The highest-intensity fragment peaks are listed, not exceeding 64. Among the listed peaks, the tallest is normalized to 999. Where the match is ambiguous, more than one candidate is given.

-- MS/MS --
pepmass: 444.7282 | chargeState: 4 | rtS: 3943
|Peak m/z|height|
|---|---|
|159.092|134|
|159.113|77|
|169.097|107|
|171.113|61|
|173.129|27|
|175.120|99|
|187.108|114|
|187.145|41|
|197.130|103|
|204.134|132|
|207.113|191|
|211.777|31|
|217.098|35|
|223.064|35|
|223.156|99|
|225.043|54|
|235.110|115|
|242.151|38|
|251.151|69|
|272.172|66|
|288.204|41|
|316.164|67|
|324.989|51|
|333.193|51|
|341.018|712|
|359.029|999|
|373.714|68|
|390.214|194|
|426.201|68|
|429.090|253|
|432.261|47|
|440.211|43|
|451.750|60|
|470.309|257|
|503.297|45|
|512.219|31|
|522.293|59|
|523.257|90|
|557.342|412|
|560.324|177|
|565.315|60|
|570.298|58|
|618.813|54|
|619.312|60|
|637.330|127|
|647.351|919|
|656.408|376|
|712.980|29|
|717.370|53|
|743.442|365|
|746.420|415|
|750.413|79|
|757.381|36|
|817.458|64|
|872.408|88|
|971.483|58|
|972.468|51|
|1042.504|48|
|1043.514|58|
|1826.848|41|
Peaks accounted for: 333.19 (y2), 432.26 (y3), 757.38 (y6), 872.41 (y7), 971.48 (y8), 618.81 (y11++), 637.33 (b6), 316.16 (y2-NH3), 426.20 (b4-NH3), 159.09 (immonium W), 619.31 (y11++ iso1)
Candidate: QKEGPPPAVDGMHVWK 0.90
Modified residues: none
Elemental formula: C80H122N22O22S
Monoisotopic mass: 1774.8825 Da
Precursor mass error: +0.7 ppm
Share of listed intensity explained: 9%
Backbone bonds with an ion: 7 of 15
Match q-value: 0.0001
Organism: Mus musculus
Precursor neutral mass: 1774.884 Da

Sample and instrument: The sample comes from Mus musculus. The protease here was trypsin. Fragmentation was carried out by HCD, with Orbitrap Exploris 480 as the instrument.